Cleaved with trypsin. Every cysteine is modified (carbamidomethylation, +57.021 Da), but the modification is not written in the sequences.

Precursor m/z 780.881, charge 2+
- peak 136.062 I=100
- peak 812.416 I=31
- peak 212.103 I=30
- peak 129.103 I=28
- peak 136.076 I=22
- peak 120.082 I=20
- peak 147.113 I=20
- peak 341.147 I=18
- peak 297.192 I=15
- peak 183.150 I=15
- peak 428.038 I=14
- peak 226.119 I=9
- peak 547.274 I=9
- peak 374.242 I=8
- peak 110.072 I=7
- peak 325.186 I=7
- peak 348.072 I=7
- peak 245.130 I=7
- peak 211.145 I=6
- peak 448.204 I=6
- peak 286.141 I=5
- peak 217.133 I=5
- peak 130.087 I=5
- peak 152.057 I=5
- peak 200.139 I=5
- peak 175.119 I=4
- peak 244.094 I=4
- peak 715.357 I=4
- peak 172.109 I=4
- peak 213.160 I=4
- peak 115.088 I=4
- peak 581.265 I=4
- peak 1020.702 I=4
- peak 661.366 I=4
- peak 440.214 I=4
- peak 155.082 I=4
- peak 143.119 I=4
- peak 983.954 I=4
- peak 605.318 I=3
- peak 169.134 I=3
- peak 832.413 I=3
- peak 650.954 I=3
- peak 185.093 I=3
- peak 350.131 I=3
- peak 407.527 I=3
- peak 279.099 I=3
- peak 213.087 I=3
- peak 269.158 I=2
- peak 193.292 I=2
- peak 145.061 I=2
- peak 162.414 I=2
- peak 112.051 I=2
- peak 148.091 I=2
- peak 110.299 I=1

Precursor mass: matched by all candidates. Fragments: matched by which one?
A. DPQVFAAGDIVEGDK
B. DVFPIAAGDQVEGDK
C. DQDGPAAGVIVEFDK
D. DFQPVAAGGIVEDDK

Chosen: A (DPQVFAAGDIVEGDK). b and y ions matched in the spectrum: 7 for A, 3 for B, 2 for C and 2 for D.

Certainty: near certain, 99%
Annotated peaks: immonium F at 120.082; y(1)-H2O at 129.103; y(1)-NH3 at 130.087; y(1) at 147.113; a(2) at 185.093; b(2) at 213.087; b(3) at 341.147; b(4) at 440.214; y(4) at 448.204; y(5) at 547.274; y(8) at 832.413